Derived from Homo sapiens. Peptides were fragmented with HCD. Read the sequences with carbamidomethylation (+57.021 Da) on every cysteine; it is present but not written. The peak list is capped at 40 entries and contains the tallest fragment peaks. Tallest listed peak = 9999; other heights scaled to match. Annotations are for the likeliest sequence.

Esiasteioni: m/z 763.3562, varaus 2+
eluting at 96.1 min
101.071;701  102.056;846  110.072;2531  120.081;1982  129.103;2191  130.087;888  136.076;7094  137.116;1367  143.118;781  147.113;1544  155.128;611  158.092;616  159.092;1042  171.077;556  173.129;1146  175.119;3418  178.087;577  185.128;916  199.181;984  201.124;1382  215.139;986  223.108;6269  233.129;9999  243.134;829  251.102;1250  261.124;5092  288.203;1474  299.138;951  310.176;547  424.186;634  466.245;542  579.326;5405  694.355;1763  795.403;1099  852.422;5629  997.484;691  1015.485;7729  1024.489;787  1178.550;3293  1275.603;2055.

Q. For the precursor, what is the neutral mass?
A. Multiplying (m/z − 1.00728) by 2 gives a neutral mass of 1524.698 Da.

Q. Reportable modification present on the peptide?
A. Yes. Modification list: deamidation on N8.

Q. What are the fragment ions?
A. immonium Q 101.07, immonium Y 136.08, y1-NH3 158.09, y1 175.12, a2 223.11, int YP-CO 233.13, b2 251.10, int YP 261.12, int YPY 424.19, y3 466.25, y4 579.33, y5 694.36, y6 795.40, y7 852.42, y8-H2O 997.48, y8 1015.49, y9 1178.55, y10 1275.60

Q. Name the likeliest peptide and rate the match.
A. SYPYYGTN(deam)LYQR, 99%